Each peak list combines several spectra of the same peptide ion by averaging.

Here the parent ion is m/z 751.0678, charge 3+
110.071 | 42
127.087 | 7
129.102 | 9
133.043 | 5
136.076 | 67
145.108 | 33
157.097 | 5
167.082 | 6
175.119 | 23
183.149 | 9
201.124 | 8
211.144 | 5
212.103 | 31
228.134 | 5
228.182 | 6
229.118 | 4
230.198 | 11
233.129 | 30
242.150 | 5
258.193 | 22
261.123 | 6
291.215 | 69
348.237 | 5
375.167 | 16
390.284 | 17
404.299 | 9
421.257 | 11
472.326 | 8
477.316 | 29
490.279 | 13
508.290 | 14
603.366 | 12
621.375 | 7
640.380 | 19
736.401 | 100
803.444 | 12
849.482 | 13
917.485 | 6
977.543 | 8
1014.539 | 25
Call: (itraq4)-IYSLDIQPYPNYYSVK(itraq4)
Match confidence: 99%
Modified residues: an iTRAQ 4-plex tag on the N-terminus and an iTRAQ 4-plex tag on K16; Stretches of unproven order: P8-Y9
Matched peaks:
- b5, 736.401
- y1, 291.215
- imm. Y, 136.076
- cleaved tag, 145.108
- int PN, 212.103
- int PY-CO, 233.129
- y3, 477.316
- y7, 1014.539
- b1, 258.193
- y4, 640.380
- y2, 390.284
- int YPN, 375.167
- b3, 508.290
- b3-H2O, 490.279
- b6, 849.482
- y5, 803.444
- b4-H2O, 603.366
- b2, 421.257
- a1, 230.198
- int SL, 201.124
- b7, 977.543
- b4, 621.375
- int PY, 261.123
- y6, 917.485
- int IQ, 242.150
- int LD, 229.118

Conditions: The sample was sourced from Plasmodium falciparum. Tandem mass spectra were obtained by HCD.